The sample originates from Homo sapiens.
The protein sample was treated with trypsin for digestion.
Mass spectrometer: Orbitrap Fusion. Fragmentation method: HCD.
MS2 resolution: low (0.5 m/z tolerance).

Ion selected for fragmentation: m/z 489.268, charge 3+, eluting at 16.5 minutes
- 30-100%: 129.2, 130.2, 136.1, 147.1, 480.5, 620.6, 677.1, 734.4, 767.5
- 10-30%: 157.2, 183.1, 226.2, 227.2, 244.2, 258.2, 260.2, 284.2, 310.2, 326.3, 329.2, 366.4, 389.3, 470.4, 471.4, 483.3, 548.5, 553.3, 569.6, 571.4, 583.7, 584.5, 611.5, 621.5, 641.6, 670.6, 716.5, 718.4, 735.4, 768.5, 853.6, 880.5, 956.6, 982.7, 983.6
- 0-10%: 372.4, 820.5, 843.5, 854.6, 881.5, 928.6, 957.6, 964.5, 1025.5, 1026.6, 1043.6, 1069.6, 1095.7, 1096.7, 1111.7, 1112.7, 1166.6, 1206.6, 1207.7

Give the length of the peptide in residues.
13 amino acid residues.

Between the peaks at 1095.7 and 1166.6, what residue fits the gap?
The residue matching the gap of 70.9 is alanine (A), residue mass 71.0.

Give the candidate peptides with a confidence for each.
1) IADAIENKTTVYK - 99%

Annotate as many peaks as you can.
147.1 y(1); 310.2 y(2); 611.5 y(5); 853.6 y(7); 982.7 y(8); 1095.7 y(9); 548.5 y(9)^2; 1166.6 y(10); 583.7 y(10)^2; 641.6 y(11)^2; 677.1 y(12)^2; 956.6 b(9); 129.2 y(1)-18; 964.5 y(8)-18; 157.2 a(2); 928.6 a(9); 136.1 immonium Y; 854.6 y(7) M+1; 957.6 b(9) M+1; 983.6 y(8) M+1

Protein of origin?
Guanine nucleotide-binding protein-like 3-like protein (GNL3L, Q9NVN8), residues 470 to 482.